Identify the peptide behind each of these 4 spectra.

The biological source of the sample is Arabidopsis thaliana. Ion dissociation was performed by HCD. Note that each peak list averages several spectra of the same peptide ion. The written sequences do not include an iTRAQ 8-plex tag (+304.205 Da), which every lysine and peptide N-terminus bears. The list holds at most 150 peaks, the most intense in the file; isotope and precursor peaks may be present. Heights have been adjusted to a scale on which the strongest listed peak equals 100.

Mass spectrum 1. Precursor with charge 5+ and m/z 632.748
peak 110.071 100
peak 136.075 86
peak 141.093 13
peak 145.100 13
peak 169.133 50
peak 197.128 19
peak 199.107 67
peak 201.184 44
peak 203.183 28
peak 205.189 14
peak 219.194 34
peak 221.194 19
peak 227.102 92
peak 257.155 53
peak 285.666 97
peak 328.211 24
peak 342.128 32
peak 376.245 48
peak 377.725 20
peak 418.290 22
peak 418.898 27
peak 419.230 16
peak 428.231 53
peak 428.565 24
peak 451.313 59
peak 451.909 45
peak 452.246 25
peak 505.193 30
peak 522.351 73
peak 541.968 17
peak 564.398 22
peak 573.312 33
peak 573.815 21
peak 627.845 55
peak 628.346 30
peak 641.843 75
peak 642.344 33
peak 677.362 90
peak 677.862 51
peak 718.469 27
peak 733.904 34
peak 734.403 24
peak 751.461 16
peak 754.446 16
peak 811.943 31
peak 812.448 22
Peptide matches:
1) LVAYHEAGHALVGALMPEYDPVAK - 0.90
Calculated monoisotopic mass: 3158.7048 Da | Share of listed intensity explained: 66%
Annotation: 451.313 (y1), 522.351 (y2), 718.469 (y4), 418.290 (b1), 751.461 (b4), 573.312 (b8^2), 641.843 (b9^2), 428.231 (b9^3), 677.362 (b10^2), 451.909 (b10^3), 733.904 (b11^2), 811.943 (b13^2), 169.133 (PV-28 internal), 197.128 (PV internal), 199.107 (PE-28 internal), 227.102 (PE internal), 505.193 (PEYD internal), 110.071 (immonium H), 136.075 (immonium Y), 428.565 (b9^3 isotope), 452.246 (b10^3 isotope), 573.815 (b8^2 isotope), 642.344 (b9^2 isotope), 677.862 (b10^2 isotope), 734.403 (b11^2 isotope), 812.448 (b13^2 isotope)

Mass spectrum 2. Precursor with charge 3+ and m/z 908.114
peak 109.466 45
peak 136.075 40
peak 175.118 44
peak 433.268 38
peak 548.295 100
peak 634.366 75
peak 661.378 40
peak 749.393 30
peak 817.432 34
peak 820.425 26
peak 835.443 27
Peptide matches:
1) QDISSFEGSEIYNQADAAGFIR - 0.90
Calculated monoisotopic mass: 2721.3189 Da | Share of listed intensity explained: 91% | Protein: Argininosuccinate synthase, chloroplastic (At4g24830, Q9SZX3) | Protein positions: 457-478
Annotation: 175.118 (y1), 634.366 (y6), 749.393 (y7), 820.425 (y8), 433.268 (b1), 548.295 (b2), 661.378 (b3), 835.443 (b5), 817.432 (b5-18), 136.075 (immonium Y)

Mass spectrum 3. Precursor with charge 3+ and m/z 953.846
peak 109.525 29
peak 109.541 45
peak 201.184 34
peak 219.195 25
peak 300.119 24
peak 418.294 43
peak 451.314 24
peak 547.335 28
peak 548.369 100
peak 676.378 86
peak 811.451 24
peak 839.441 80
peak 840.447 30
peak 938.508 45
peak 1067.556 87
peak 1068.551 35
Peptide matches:
1) LEEYVEIPSDSGISFNVQPK - 0.90
Calculated monoisotopic mass: 2858.5163 Da | Share of listed intensity explained: 82%
Annotation: 451.314 (y1), 548.369 (y2), 418.294 (b1), 547.335 (b2), 676.378 (b3), 839.441 (b4), 938.508 (b5), 1067.556 (b6), 811.451 (a4), 300.119 (PSD internal), 840.447 (b4 isotope), 1068.551 (b6 isotope)

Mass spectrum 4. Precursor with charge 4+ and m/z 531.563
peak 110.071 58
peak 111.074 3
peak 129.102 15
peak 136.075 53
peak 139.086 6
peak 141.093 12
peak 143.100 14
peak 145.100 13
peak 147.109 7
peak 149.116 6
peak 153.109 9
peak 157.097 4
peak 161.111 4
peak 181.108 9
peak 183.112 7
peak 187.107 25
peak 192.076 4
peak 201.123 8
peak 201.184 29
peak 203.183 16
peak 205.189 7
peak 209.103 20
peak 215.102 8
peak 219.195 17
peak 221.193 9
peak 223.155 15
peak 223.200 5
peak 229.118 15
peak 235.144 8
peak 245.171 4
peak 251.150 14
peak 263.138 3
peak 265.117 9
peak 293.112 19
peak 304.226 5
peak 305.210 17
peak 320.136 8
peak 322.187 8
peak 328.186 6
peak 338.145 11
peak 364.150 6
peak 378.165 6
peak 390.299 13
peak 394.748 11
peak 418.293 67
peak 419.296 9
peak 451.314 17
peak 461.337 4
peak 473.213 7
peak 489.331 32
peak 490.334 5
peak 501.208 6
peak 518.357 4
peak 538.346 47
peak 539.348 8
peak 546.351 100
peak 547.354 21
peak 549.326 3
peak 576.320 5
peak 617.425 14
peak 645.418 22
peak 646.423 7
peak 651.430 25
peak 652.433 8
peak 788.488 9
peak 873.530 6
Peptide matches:
1) LAGVLDVYEAHLSK - 0.99
Calculated monoisotopic mass: 2122.2248 Da | Share of listed intensity explained: 82% | Protein: Glutathione S-transferase F9 (GSTF9, O80852) | Protein positions: 139-152
Annotation: 451.314 (y1), 538.346 (y2), 651.430 (y3), 788.488 (y4), 394.748 (y4^2), 576.320 (y7^2), 418.293 (b1), 489.331 (b2), 546.351 (b3), 645.418 (b4), 873.530 (b6), 390.299 (a1), 461.337 (a2), 518.357 (a3), 617.425 (a4), 129.102 (GV-28 internal), 157.097 (GV internal), 181.108 (AH-28 internal), 183.112 (LS-18 internal), 187.107 (DV-28 internal), 201.123 (LS internal), 209.103 (AH internal), 215.102 (DV internal), 223.155 (HL-28 internal), 229.118 (LD internal), 235.144 (VY-28 internal), 251.150 (HL internal), 263.138 (VY internal), 265.117 (YE-28 internal), 293.112 (YE internal), 320.136 (EAH-18 internal), 322.187 (AHL internal), 328.186 (VLD internal), 338.145 (EAH internal), 364.150 (YEA internal), 378.165 (DVY internal), 501.208 (YEAH internal), 110.071 (immonium H), 136.075 (immonium Y), 305.210 (intact tag), 111.074 (immonium H isotope), 419.296 (b1 isotope), 490.334 (b2 isotope), 539.348 (y2 isotope), 547.354 (b3 isotope), 646.423 (b4 isotope), 652.433 (y3 isotope)